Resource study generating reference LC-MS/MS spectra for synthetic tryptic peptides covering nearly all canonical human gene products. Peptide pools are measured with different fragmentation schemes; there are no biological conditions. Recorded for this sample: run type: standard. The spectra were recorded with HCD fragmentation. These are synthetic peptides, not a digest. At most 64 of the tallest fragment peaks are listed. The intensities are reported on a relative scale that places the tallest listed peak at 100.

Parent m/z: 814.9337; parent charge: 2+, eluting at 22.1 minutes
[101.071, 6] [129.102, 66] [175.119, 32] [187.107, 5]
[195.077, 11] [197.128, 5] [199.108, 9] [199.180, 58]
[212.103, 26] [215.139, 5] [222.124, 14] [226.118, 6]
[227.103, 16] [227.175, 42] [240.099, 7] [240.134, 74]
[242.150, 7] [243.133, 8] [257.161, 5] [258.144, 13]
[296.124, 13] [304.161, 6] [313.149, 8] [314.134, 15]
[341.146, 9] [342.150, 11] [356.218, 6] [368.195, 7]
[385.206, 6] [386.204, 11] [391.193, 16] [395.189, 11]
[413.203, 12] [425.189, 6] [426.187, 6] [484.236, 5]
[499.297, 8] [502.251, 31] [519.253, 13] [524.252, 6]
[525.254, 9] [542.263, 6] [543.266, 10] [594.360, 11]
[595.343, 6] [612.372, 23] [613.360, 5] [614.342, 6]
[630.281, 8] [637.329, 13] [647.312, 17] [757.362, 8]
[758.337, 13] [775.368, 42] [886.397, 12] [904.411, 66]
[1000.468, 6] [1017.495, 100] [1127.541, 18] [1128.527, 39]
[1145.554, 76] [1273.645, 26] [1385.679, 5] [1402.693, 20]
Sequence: LLEKQLEQQQSER
Estimated confidence: very strong
Mods: none | Monoisotopic mass: 1627.8529 Da | Mass error: -0.1 ppm | Share of listed intensity explained: 70% | Bonds covered: 11 of 12 | Order taken from the database: none
Interpreted peaks:
imm Q 101.071
y1 175.119
a2 199.180
internal LE-CO 215.139
b2 227.175
internal EK-H2O 240.134
internal QL 242.150
internal LE 243.133
internal KQ 257.161
internal EK 258.144
y2 304.161
b3 356.218
internal EKQ-H2O 368.195
internal EKQ 386.204
y3 391.193
y4 519.253
b5-H2O 594.360
b5-NH3 595.343
b5 612.372
y5-NH3 630.281
y10^2 637.329
y5 647.312
y6-H2O 757.362
y6-NH3 758.337
y6 775.368
y7-H2O 886.397
y7 904.411
y8-NH3 1000.468
y8 1017.495
y9-H2O 1127.541
y9-NH3 1128.527
y9 1145.554
y10 1273.645
y11 1402.693